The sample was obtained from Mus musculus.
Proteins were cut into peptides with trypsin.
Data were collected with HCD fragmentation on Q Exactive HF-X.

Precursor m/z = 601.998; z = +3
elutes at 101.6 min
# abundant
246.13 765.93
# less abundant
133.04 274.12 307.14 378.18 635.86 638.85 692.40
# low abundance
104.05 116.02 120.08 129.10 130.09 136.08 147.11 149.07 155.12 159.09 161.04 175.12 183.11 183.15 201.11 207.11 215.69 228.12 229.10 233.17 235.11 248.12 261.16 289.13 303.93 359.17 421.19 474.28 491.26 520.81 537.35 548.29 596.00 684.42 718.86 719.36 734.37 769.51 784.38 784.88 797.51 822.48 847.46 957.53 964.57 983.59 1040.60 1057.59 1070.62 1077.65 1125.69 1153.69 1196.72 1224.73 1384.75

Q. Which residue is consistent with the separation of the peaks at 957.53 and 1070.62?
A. The gap amounts to 113.09; the matching residue is leucine or isoleucine (L/I) at residue mass 113.08.

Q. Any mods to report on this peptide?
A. Yes. To be listed: carbamidomethylation on C1 and carbamidomethylation on C14.

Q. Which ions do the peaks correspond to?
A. 120.08 imm F | 129.10 y1-H2O | 130.09 y1-NH3 | 133.04 a1 | 147.11 y1 | 159.09 imm W | 233.17 int(IF-CO) | 246.13 a2 | 261.16 int(IF) | 274.12 b2 | 289.13 y2-H2O | 307.14 y2 | 359.17 y6-NH3++ | 378.18 y3 | 421.19 b3 | 474.28 int(FLGR) | 491.26 y4 | 548.29 y5 | 596.00 parent-H2O+++ | 635.86 y11++ | 692.40 y12++ | 734.37 y6 | 765.93 y13++ | 822.48 y14++ | 847.46 y7 | 957.53 b8 | 1057.59 y9 | 1070.62 b9

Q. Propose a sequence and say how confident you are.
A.
1) C(+57.02)IFLGRPIIWGLAC(+57.02)K [almost certain, 99%]